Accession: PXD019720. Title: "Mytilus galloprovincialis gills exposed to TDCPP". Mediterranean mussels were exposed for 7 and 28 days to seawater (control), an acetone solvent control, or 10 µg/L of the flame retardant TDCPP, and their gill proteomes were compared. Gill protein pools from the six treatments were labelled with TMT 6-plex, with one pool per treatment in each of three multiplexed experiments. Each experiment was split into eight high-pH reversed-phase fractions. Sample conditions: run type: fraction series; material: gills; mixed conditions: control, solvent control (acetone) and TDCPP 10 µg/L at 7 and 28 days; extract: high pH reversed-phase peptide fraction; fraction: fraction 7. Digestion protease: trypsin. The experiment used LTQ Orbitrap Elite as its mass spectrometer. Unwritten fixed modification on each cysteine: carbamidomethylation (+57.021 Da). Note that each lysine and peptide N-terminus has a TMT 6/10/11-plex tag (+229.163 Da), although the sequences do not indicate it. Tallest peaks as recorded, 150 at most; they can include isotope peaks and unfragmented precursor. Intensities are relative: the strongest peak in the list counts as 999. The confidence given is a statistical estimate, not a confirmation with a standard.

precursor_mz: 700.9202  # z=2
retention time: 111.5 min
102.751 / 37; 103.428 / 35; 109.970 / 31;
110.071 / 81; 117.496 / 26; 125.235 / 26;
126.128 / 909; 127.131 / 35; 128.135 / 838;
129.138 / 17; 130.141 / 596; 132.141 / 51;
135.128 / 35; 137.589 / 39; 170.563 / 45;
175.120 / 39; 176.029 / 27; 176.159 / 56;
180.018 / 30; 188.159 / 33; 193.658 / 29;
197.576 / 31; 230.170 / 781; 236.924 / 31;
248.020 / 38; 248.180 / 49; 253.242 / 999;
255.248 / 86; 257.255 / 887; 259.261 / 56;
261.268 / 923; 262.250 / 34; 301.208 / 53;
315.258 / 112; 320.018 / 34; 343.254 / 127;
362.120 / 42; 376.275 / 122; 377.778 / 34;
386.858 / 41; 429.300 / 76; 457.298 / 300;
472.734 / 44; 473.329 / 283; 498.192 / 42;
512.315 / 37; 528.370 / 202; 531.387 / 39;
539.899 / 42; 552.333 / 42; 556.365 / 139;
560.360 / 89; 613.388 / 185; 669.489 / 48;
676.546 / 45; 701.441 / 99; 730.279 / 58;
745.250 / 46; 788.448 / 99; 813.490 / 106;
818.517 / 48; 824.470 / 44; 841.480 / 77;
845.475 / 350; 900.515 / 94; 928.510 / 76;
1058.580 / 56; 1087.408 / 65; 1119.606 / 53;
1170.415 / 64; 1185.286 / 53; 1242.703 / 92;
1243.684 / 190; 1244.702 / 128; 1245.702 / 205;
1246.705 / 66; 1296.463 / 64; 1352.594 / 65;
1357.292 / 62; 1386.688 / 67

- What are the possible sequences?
  LNVGPMSPK
Match confidence: near certain, 99%
Alternatives: none close

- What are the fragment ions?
  126.128: reporter ion, 127.131: reporter ion, 128.135: reporter ion, 129.138: reporter ion, 130.141: reporter ion, 230.170: intact tag, 315.258: a1, 343.254: b1, 376.275: y1, 429.300: a2, 457.298: b2, 473.329: y2, 528.370: a3, 556.365: b3, 560.360: y3, 613.388: b4, 788.448: y5, 813.490: a6, 841.480: b6, 845.475: y6, 900.515: a7, 928.510: b7, 1058.580: y8